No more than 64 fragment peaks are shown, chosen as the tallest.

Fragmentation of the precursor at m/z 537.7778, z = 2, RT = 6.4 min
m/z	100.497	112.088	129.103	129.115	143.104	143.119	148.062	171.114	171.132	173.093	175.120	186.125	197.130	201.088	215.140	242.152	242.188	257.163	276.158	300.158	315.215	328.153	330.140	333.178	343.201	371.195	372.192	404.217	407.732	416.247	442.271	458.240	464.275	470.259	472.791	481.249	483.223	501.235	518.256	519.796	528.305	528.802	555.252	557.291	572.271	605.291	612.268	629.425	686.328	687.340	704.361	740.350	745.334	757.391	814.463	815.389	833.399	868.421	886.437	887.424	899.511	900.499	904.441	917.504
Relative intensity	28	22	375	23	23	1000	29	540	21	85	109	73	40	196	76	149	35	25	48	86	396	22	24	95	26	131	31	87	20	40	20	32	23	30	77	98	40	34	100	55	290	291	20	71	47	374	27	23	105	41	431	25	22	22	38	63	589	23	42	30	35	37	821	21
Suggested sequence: AVAEVSNAGKE
ID confidence: firm
Monoisotopic mass: 1073.5353 Da
Mass error: +5.3 ppm
Matched intensity: 67%
Cleavages seen: 9 of 10
Source protein: Antitoxin (DEACI_1997, A0A8S0WZZ1)
Residues: 84-94
Species: Acididesulfobacillus acetoxydans
Observed mass: 1073.541 Da
Ion assignments: 143.12 is a2, 148.06 is y1, 171.11 is b2, 173.09 is internal AE-CO, 186.13 is internal GK, 201.09 is internal AE, 242.15 is b3, 257.16 is internal AGK, 276.16 is y2, 300.16 is internal VAE, 330.14 is internal SNAG, 333.18 is y3, 343.20 is a4, 371.20 is b4, 372.19 is internal VSNA, 404.22 is y4, 442.27 is a5, 470.26 is b5, 501.24 is y5-NH3, 518.26 is y5, 557.29 is b6, 605.29 is y6, 687.34 is y7-NH3, 704.36 is y7, 815.39 is y8-H2O, 833.40 is y8, 886.44 is y9-H2O, 887.42 is y9-NH3, 904.44 is y9

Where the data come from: Sampled organism(s): Acididesulfobacillus acetoxydans. Sample conditions: strain: DSM 29876; material: cells; medium: anoxic basal medium with glycerol and yeast extract; time: mid-exponential phase; treatment: nitrate as electron acceptor (20 mM nitrate). Enzymatic digestion was performed using trypsin. Tandem mass spectra were obtained on Orbitrap Exploris 480 by means of HCD fragmentation.